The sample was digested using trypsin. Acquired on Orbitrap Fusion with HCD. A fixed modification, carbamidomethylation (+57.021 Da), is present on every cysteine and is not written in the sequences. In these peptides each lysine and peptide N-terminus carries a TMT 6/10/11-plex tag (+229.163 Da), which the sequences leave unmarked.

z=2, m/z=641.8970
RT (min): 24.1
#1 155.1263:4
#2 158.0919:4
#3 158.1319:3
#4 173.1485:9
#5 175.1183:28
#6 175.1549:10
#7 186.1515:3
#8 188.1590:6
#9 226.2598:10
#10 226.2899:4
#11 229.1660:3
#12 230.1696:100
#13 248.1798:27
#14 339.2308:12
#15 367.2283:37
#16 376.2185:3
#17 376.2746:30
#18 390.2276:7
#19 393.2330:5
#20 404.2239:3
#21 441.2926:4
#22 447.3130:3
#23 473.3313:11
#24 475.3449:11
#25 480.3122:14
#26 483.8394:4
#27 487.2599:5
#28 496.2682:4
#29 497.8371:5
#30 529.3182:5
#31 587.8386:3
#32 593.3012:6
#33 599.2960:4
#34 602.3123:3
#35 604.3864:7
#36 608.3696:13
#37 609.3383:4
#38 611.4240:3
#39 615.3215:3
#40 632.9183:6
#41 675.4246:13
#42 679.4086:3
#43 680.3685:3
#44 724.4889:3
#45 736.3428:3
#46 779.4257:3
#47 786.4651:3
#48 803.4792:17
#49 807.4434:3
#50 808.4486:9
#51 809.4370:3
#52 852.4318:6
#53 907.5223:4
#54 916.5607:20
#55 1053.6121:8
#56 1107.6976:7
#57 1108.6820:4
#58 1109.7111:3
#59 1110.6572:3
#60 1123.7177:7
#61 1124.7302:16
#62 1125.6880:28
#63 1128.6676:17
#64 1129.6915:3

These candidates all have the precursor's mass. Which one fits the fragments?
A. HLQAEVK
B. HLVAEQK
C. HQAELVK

It's A: HLQAEVK. Matching the b and y ions to the spectrum gives 12 for A, 7 for B and 6 for C.

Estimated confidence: secure
Peak labels:
230.1696  tag ion
339.2308  a1
367.2283  b1
376.2746  y1
475.3449  y2
480.3122  b2
604.3864  y3
608.3696  b3
675.4246  y4
679.4086  b4
803.4792  y5
808.4486  b5
907.5223  b6
916.5607  y6